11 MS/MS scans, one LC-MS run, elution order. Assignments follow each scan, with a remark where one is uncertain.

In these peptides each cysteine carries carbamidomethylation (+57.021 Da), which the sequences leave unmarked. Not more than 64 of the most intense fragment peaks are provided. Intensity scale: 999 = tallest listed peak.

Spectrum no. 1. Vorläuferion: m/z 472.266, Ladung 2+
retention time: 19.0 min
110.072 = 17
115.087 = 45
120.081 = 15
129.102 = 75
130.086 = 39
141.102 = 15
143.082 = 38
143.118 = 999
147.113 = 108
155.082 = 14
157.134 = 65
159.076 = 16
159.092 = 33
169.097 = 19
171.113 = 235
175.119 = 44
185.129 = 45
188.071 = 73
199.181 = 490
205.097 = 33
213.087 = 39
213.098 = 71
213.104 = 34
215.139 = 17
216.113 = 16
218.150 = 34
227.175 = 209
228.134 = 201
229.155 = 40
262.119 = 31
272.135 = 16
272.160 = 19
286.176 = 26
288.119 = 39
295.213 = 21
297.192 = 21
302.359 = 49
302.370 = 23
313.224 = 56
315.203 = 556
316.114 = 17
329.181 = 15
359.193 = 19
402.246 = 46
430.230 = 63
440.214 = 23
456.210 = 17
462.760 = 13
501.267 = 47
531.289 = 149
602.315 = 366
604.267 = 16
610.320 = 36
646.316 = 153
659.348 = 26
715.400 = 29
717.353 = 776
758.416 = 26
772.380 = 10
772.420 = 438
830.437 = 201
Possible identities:
1. GIGITADPAK with an M+1 precursor (high, 90%)
Peak labels: [(129.102, "y1-H2O"), (130.086, "y1-NH3"), (141.102, "internal-PA-CO"), (143.118, "a2"), (147.113, "y1"), (169.097, "internal-PA"), (171.113, "b2"), (213.087, "internal-DP"), (215.139, "internal-IT"), (218.150, "y2"), (228.134, "b3"), (272.160, "internal-GIT"), (286.176, "internal-ITA"), (288.119, "internal-TAD"), (297.192, "y3-H2O"), (315.203, "y3"), (430.230, "y4"), (462.760, "parent-H2O++"), (501.267, "y5"), (602.315, "y6"), (610.320, "b7-H2O"), (715.400, "y7"), (772.420, "y8")]

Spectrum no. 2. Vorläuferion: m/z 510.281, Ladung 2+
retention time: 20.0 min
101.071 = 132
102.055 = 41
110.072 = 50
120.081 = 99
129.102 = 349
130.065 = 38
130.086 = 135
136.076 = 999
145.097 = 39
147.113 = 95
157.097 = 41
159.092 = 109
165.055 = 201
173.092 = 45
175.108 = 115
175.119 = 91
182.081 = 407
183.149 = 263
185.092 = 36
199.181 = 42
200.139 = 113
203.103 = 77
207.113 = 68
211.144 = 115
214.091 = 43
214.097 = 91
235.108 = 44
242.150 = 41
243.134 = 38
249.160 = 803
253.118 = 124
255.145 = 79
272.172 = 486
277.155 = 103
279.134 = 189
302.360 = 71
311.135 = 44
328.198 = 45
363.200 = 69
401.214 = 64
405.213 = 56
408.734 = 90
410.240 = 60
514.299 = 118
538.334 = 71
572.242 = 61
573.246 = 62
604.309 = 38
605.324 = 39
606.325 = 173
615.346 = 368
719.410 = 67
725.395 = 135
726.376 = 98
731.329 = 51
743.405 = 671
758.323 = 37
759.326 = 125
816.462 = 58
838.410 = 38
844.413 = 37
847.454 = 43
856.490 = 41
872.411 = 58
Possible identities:
1. YIQTLEPR (very high, 99%)
Peak labels: [(101.071, "immonium Q"), (102.055, "immonium E"), (136.076, "immonium Y"), (175.119, "y1"), (242.150, "internal-IQ"), (243.134, "internal-LE"), (249.160, "a2"), (255.145, "y2-NH3"), (272.172, "y2"), (277.155, "b2"), (363.200, "y6-H2O++"), (401.214, "y3"), (405.213, "b3"), (514.299, "y4"), (615.346, "y5"), (725.395, "y6-H2O"), (726.376, "y6-NH3"), (743.405, "y6"), (856.490, "y7")]

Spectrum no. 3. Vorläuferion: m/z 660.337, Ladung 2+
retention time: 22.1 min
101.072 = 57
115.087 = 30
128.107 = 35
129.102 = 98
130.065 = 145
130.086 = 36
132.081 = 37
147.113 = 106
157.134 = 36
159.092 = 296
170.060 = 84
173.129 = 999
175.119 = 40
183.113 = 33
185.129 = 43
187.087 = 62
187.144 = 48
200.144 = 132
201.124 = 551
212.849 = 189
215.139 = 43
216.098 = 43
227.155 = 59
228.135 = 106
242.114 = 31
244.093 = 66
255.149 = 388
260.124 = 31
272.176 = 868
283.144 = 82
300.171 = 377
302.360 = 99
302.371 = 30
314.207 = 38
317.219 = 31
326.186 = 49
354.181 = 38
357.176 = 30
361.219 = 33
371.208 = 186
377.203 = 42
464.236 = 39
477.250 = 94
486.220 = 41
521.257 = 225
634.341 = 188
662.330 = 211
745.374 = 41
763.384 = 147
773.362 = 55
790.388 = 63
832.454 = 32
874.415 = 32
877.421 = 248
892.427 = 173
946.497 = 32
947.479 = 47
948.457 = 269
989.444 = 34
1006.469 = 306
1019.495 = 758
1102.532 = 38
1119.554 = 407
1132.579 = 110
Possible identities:
1. TVLNQ[Deamidated]ELGSTEK (very high, 99%)
Peak labels: [(129.102, "y1-H2O"), (130.086, "y1-NH3"), (147.113, "y1"), (173.129, "a2"), (183.113, "b2-H2O"), (201.124, "b2"), (314.207, "b3"), (357.176, "internal-LNQ[Deamidated]"), (377.203, "y3"), (464.236, "y4"), (486.220, "internal-LNQ[Deamidated]E"), (521.257, "y5"), (634.341, "y6"), (745.374, "y7-H2O"), (763.384, "y7"), (874.415, "y8-H2O"), (892.427, "y8"), (989.444, "y9-NH3"), (1006.469, "y9"), (1102.532, "y10-NH3"), (1119.554, "y10")]

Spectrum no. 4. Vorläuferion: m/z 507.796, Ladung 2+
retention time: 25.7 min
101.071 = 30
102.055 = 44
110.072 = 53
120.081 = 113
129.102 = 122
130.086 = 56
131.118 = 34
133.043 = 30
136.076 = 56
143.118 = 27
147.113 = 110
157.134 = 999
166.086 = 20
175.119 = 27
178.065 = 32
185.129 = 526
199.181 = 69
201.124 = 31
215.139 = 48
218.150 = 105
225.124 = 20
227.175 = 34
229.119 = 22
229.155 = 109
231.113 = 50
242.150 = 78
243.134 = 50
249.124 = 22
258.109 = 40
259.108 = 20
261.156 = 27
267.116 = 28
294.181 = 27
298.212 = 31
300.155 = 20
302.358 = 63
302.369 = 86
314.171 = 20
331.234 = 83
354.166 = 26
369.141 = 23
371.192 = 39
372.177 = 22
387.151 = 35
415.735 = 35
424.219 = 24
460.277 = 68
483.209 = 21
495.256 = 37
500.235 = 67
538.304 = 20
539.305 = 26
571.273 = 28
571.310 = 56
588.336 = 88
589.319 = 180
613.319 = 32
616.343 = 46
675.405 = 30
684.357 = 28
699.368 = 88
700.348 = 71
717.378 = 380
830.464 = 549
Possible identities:
1. ALLQQ[Deamidated]ELAK (high, 90%)
2. ALLQ[Deamidated]QELAK (very low, 10%)
Peak labels for the first candidate: [(101.071, "immonium Q"), (102.055, "immonium E"), (129.102, "y1-H2O"), (130.086, "y1-NH3"), (147.113, "y1"), (157.134, "a2"), (185.129, "b2"), (199.181, "internal-LL-CO"), (201.124, "y2-NH3"), (215.139, "internal-EL-CO"), (218.150, "y2"), (225.124, "internal-EL-H2O"), (227.175, "internal-LL"), (242.150, "internal-LQ"), (243.134, "internal-EL"), (258.109, "internal-QQ[Deamidated]"), (298.212, "b3"), (314.171, "internal-ELA"), (331.234, "y3"), (354.166, "internal-Q[Deamidated]EL-H2O"), (369.141, "internal-QQ[Deamidated]E-H2O"), (371.192, "internal-LQQ[Deamidated]"), (372.177, "internal-Q[Deamidated]EL"), (387.151, "internal-QQ[Deamidated]E"), (415.735, "y7++"), (460.277, "y4"), (500.235, "internal-LQQ[Deamidated]E"), (571.310, "y5-H2O"), (589.319, "y5"), (684.357, "b6"), (699.368, "y6-H2O"), (700.348, "y6-NH3"), (717.378, "y6"), (830.464, "y7")]

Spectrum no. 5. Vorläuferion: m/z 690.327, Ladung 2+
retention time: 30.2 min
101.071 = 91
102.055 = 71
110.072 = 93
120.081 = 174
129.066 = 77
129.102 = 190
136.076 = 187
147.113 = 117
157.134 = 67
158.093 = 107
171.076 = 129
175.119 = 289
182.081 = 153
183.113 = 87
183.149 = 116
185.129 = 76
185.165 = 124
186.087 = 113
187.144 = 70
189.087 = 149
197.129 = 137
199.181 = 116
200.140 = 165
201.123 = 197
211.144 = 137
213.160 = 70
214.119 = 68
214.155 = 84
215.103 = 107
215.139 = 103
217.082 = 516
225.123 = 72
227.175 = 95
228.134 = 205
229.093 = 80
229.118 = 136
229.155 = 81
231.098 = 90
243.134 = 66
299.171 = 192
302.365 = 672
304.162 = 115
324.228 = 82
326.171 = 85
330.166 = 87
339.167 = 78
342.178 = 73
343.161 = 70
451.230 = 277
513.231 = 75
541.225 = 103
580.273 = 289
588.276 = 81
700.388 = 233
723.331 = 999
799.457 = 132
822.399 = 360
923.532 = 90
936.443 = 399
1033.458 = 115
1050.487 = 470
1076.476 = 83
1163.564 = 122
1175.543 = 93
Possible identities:
1. TDLNNVE[Methyl]EFER (high, 90%)
Peak labels: [(102.055, "immonium E"), (120.081, "immonium F"), (158.093, "y1-NH3"), (175.119, "y1"), (189.087, "a2"), (200.140, "internal-LN-CO"), (201.123, "internal-DL-CO"), (214.119, "internal-NV"), (215.139, "internal-VE[Methyl]-CO"), (217.082, "b2"), (225.123, "internal-VE[Methyl]-H2O"), (228.134, "internal-LN"), (229.093, "internal-NN"), (229.118, "internal-DL"), (243.134, "internal-VE[Methyl]"), (304.162, "y2"), (330.166, "b3"), (342.178, "internal-LNN"), (343.161, "internal-DLN"), (451.230, "y3"), (541.225, "b5-NH3"), (580.273, "y4"), (723.331, "y5"), (822.399, "y6"), (936.443, "y7"), (1033.458, "y8-NH3"), (1050.487, "y8"), (1163.564, "y9")]

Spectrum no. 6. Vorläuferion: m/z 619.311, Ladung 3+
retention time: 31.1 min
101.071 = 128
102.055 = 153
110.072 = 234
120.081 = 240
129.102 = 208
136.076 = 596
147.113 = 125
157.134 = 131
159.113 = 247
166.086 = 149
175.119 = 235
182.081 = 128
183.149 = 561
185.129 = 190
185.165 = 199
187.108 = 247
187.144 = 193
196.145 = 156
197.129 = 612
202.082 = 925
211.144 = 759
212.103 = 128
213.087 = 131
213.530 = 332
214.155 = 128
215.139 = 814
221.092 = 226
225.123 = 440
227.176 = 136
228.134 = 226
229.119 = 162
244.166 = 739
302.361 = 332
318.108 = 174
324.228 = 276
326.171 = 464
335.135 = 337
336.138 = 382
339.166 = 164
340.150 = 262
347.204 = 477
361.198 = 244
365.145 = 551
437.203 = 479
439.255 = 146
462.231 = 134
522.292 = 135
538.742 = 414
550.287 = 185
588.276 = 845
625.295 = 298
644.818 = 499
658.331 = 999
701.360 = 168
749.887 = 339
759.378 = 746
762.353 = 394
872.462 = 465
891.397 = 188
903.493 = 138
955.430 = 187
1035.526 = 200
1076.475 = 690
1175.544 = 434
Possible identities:
1. Q[Deamidated]LDPLIVGQEHYDTAR (very high, 98%)
Peak labels: [(101.071, "immonium Q"), (102.055, "a1"), (110.072, "immonium H"), (136.076, "immonium Y"), (175.119, "y1"), (215.139, "a2"), (225.123, "b2-H2O"), (324.228, "internal-PLI"), (326.171, "internal-LDP"), (340.150, "b3-H2O"), (347.204, "y3"), (437.203, "b4-H2O"), (439.255, "internal-LDPL"), (462.231, "y4"), (538.742, "y9++"), (550.287, "b5-H2O"), (588.276, "y10++"), (625.295, "y5"), (644.818, "y11++"), (701.360, "y12++"), (749.887, "y13++"), (762.353, "y6"), (891.397, "y7"), (1076.475, "y9"), (1175.544, "y10")]

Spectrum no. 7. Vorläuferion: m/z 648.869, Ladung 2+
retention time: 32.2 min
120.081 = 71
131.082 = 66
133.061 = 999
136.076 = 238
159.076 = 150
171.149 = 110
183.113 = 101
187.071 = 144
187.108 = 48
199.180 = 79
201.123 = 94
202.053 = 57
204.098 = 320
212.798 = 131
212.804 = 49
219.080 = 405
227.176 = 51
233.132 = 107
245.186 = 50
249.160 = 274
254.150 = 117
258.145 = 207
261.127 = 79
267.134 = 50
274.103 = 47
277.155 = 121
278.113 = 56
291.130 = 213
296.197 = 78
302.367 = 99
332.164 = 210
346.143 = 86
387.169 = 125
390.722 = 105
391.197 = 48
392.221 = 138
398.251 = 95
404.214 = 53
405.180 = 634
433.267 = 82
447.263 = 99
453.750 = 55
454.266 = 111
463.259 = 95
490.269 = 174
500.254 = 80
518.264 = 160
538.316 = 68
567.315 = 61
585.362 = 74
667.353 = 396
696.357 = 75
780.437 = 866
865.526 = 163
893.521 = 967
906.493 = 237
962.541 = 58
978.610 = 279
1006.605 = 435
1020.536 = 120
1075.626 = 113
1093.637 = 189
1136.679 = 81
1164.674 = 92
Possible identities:
1. AGLRPGDIIISAN (very high, 99%)
Peak labels: [(131.082, "internal-SA-CO"), (133.061, "y1"), (159.076, "internal-SA"), (183.113, "internal-IS-H2O"), (187.071, "y2-NH3"), (199.180, "internal-II-CO"), (201.123, "internal-IS"), (204.098, "y2"), (227.176, "internal-II"), (274.103, "y3-NH3"), (291.130, "y3"), (390.722, "b8++"), (398.251, "b4"), (404.214, "y4"), (447.263, "b9++"), (538.316, "b11-H2O++"), (667.353, "b7"), (780.437, "b8"), (865.526, "a9"), (893.521, "b9"), (978.610, "a10"), (1006.605, "b10"), (1075.626, "b11-H2O"), (1093.637, "b11"), (1136.679, "a12"), (1164.674, "b12")]

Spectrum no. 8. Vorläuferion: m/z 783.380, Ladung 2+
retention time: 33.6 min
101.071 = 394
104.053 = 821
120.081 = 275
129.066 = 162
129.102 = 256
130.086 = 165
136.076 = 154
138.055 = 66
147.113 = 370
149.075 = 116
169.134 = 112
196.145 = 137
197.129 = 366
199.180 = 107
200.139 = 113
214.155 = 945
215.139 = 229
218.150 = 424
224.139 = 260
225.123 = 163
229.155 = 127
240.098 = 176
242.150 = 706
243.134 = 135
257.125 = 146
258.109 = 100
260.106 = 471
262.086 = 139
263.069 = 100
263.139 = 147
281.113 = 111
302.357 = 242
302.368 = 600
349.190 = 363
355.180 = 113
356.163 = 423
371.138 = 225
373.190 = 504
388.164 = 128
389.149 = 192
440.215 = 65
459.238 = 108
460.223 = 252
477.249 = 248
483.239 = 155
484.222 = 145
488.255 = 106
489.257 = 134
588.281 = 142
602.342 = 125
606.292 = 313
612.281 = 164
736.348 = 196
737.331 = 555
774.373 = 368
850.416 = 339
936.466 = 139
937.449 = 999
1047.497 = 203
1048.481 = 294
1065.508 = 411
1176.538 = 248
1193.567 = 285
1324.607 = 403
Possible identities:
1. QLMQQSIMQ[Deamidated]QMAK (very high, 99%)
Peak labels: [(101.071, "a1"), (104.053, "immonium M"), (129.102, "y1-H2O"), (130.086, "y1-NH3"), (147.113, "y1"), (200.139, "y2-H2O"), (214.155, "a2"), (218.150, "y2"), (224.139, "b2-H2O"), (225.123, "b2-NH3"), (242.150, "b2"), (257.125, "internal-QQ"), (258.109, "internal-Q[Deamidated]Q"), (260.106, "internal-MQ"), (349.190, "y3"), (355.180, "b3-H2O"), (356.163, "b3-NH3"), (373.190, "b3"), (388.164, "internal-MQQ"), (389.149, "internal-MQ[Deamidated]Q"), (459.238, "y4-H2O"), (460.223, "y4-NH3"), (477.249, "y4"), (483.239, "b4-H2O"), (484.222, "b4-NH3"), (588.281, "y10-H2O++"), (606.292, "y5"), (612.281, "b5-NH3"), (737.331, "y6"), (774.373, "parent-H2O++"), (850.416, "y7"), (937.449, "y8"), (1047.497, "y9-H2O"), (1048.481, "y9-NH3"), (1065.508, "y9"), (1176.538, "y10-NH3"), (1193.567, "y10"), (1324.607, "y11")]

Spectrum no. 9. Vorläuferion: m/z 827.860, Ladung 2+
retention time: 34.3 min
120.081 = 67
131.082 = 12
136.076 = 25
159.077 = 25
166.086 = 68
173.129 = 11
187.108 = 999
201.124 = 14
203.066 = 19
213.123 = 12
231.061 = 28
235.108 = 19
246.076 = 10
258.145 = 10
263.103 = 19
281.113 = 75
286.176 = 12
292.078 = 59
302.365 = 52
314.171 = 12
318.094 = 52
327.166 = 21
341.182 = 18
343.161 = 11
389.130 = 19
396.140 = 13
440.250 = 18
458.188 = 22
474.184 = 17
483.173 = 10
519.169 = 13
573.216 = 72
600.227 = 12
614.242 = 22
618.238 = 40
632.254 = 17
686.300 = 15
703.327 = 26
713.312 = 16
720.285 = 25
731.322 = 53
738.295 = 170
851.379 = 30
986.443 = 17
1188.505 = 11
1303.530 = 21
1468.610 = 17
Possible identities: not identified

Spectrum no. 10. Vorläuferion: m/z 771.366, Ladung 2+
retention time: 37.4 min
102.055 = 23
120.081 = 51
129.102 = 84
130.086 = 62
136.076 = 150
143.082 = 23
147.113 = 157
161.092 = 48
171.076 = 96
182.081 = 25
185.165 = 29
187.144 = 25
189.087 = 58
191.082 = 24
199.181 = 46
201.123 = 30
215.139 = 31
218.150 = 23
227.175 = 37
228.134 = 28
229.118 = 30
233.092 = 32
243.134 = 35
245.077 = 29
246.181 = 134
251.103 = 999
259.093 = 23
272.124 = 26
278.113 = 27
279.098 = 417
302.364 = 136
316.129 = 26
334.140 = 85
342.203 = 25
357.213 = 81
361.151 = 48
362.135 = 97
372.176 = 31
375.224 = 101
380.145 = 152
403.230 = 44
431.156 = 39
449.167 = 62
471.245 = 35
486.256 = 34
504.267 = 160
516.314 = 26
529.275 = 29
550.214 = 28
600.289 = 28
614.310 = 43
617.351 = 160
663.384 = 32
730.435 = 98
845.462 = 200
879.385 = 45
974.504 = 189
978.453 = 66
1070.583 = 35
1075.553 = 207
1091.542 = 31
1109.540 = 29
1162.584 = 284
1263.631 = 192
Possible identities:
1. DYTSTEDILEEVK (very high, 99%)
Peak labels: [(102.055, "immonium E"), (129.102, "y1-H2O"), (130.086, "y1-NH3"), (136.076, "immonium Y"), (147.113, "y1"), (161.092, "internal-TS-CO"), (171.076, "internal-TS-H2O"), (189.087, "internal-TS"), (199.181, "internal-IL-CO"), (201.123, "internal-DI-CO"), (215.139, "internal-LE-CO"), (227.175, "internal-IL"), (229.118, "internal-DI"), (243.134, "internal-LE"), (245.077, "internal-ED"), (246.181, "y2"), (251.103, "a2"), (259.093, "internal-EE"), (279.098, "b2"), (342.203, "internal-DIL"), (357.213, "y3-H2O"), (362.135, "b3-H2O"), (372.176, "internal-LEE"), (375.224, "y3"), (380.145, "b3"), (449.167, "b4-H2O"), (471.245, "internal-EDIL"), (486.256, "y4-H2O"), (504.267, "y4"), (529.275, "y9-H2O++"), (550.214, "b5-H2O"), (617.351, "y5"), (730.435, "y6"), (845.462, "y7"), (974.504, "y8"), (1075.553, "y9"), (1162.584, "y10"), (1263.631, "y11")]

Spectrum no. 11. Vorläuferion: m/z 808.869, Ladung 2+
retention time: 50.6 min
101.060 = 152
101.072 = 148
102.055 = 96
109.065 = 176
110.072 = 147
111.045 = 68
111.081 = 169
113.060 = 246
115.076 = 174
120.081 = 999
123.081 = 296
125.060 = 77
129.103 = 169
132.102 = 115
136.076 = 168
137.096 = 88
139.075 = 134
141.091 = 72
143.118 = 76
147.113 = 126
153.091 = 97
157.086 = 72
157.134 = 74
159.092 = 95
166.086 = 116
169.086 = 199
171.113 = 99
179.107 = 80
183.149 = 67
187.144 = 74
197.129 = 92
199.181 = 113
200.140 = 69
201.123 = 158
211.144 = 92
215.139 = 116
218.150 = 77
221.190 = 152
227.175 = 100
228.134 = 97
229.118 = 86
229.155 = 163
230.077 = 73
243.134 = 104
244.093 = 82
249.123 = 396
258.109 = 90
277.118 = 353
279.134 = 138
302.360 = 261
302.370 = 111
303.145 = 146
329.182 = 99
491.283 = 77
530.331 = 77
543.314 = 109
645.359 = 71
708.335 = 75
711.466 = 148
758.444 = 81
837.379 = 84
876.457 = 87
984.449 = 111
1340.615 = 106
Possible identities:
1. FEAGDIFEYLEHF (high, 90%)
Peak labels: [(102.055, "immonium E"), (110.072, "immonium H"), (120.081, "immonium F"), (136.076, "immonium Y"), (166.086, "y1"), (244.093, "internal-AGD"), (249.123, "a2"), (258.109, "internal-EAG"), (277.118, "b2"), (303.145, "y2"), (708.335, "y5"), (837.379, "y6"), (984.449, "y7"), (1340.615, "y11")]

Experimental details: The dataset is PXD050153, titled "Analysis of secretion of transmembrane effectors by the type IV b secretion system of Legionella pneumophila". Organism of origin: Legionella pneumophila. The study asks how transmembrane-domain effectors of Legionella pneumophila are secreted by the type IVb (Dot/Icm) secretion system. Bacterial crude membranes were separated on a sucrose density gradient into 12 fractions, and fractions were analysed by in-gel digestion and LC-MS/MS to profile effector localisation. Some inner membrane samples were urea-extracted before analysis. Digestion protease: trypsin. Spectra were acquired by HCD fragmentation; the instrument was Q Exactive.